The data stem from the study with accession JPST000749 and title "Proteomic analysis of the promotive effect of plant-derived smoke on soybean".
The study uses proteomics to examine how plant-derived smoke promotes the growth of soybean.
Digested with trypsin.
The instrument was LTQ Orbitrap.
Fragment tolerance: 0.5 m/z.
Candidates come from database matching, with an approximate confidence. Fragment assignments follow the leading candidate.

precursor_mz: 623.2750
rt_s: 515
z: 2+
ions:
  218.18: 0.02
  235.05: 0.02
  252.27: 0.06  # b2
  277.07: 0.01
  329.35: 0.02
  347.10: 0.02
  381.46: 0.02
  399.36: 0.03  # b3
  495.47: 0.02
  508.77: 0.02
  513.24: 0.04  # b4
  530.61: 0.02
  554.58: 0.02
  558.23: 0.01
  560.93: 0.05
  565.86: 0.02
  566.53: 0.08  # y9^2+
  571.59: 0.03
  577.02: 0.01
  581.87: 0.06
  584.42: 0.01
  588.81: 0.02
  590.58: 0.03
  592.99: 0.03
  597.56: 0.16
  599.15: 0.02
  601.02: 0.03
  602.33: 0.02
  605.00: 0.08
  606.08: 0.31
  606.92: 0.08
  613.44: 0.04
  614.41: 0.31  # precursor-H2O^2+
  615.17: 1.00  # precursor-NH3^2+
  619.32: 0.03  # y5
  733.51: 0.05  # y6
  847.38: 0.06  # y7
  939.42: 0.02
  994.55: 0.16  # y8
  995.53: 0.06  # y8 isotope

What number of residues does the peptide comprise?
Number of residues: 10.

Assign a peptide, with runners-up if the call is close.
NHFNNPNTC(+57.02)K
Confidence: 0.99

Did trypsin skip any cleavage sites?
No missed sites.